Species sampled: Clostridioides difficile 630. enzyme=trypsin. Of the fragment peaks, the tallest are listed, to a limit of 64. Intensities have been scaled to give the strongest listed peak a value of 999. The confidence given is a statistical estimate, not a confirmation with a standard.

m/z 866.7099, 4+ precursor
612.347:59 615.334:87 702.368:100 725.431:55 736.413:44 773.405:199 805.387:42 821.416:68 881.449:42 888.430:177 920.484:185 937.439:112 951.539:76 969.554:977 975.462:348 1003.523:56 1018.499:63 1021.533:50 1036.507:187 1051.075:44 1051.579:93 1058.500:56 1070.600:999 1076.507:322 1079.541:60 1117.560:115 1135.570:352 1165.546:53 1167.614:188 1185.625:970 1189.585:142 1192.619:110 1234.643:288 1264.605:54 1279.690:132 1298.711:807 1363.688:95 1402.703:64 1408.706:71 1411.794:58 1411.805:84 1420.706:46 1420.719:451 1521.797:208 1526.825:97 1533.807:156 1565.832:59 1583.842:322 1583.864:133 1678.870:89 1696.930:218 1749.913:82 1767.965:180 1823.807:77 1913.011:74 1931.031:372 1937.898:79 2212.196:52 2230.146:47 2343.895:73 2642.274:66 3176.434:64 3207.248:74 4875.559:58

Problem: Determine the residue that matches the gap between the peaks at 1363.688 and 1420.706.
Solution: A gap of 57.018 fits glycine (G), residue mass 57.021.

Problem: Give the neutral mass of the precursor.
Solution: In daltons, 3462.810, from (m/z − 1.00728) × 4.

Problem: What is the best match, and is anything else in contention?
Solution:
1) VVVNEHLETNVEGIYAIGDIIDTPFLAHVASK (99%)

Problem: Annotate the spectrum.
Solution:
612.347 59 y6+
615.334 87 ?
702.368 100 ?
725.431 55 y7+
736.413 44 ?
773.405 199 ?
805.387 42 ?
821.416 68 ?
881.449 42 ?
888.430 177 ?
920.484 185 b8+
937.439 112 ?
951.539 76 y9-H2O+
969.554 977 y9+
975.462 348 ?
1003.523 56 b9-H2O+
1018.499 63 b19-NH3++
1021.533 50 b9+
1036.507 187 ?
1051.075 44 y20++
1051.579 93 y20++ iso1
1058.500 56 ?
1070.600 999 y10+
1076.507 322 ?
1079.541 60 ?
1117.560 115 b10-H2O+
1135.570 352 b10+
1165.546 53 ?
1167.614 188 y11-H2O+
1185.625 970 y11+
1189.585 142 ?
1192.619 110 ?
1234.643 288 b11+
1264.605 54 ?
1279.690 132 ?
1298.711 807 y12+
1363.688 95 b12+
1402.703 64 b13-H2O+
1408.706 71 ?
1411.794 58 y13+
1411.805 84 ?
1420.706 46 b13+
1420.719 451 ?
1521.797 208 ?
1526.825 97 y14+
1533.807 156 ?
1565.832 59 y15-H2O+
1583.842 322 y15+
1583.864 133 ?
1678.870 89 ?
1696.930 218 y16+
1749.913 82 ?
1767.965 180 y17+
1823.807 77 ?
1913.011 74 y18-H2O+
1931.031 372 y18+
1937.898 79 ?
2212.196 52 ?
2230.146 47 ?
2343.895 73 ?
2642.274 66 ?
3176.434 64 ?
3207.248 74 ?
4875.559 58 ?